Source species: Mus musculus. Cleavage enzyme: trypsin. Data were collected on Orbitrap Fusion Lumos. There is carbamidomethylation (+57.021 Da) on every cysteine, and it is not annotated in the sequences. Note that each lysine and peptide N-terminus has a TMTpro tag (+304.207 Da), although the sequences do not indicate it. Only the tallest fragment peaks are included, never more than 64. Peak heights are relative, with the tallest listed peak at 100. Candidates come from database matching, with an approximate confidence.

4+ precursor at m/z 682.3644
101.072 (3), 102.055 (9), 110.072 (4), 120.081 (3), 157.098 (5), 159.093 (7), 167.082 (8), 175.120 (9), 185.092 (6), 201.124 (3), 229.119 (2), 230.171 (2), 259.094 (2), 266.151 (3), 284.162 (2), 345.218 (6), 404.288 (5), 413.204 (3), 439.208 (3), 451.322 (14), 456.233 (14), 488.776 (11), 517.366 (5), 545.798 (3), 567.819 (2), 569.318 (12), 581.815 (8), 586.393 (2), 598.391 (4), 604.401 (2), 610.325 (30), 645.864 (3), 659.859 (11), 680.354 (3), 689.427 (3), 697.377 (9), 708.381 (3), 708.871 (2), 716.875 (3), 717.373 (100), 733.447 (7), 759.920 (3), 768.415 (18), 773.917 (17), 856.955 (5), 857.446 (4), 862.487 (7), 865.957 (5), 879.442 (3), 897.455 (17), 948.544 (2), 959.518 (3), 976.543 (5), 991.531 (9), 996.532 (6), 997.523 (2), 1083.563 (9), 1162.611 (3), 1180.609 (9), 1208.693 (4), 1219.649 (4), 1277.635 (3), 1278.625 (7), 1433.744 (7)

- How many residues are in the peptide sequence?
  Its length is 22 residues.

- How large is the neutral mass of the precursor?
  The value is 2725.428 Da, the product of (m/z − 1.00728) and 4.

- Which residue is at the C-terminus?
  R = arginine.

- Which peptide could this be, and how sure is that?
  RIDSAEWGVDLPSVEAQLGSHR
Assignment confidence: confident

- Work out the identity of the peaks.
  101.07 -> immonium Q | 102.06 -> immonium E | 110.07 -> immonium H | 157.10 -> internal-GV | 159.09 -> immonium W | 167.08 -> internal-PS-H2O | 175.12 -> y1 | 185.09 -> internal-PS | 201.12 -> internal-ID-CO | 229.12 -> internal-ID | 266.15 -> internal-PSV-H2O | 284.16 -> internal-PSV | 345.22 -> b3²⁺ | 413.20 -> internal-DLPS | 439.21 -> y4-NH3 | 456.23 -> y4 | 488.78 -> b6²⁺ | 569.32 -> y5 | 581.82 -> b7²⁺ | 610.33 -> b8²⁺ | 659.86 -> b9²⁺ | 680.35 -> y6-NH3 | 689.43 -> b3 | 697.38 -> y6 | 717.37 -> b10²⁺ | 768.42 -> y7 | 773.92 -> b11²⁺ | 856.96 -> b13-H2O²⁺ | 857.45 -> b13-NH3²⁺ | 865.96 -> b13²⁺ | 879.44 -> y8-H2O | 897.46 -> y8 | 948.54 -> a6 | 959.52 -> b6-NH3 | 976.54 -> b6 | 996.53 -> y9 | 1083.56 -> y10 | 1180.61 -> y11 | 1219.65 -> b8 | 1433.74 -> b10

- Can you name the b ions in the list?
  b3, b6, b7, b8, b9, b10, b11 and b13.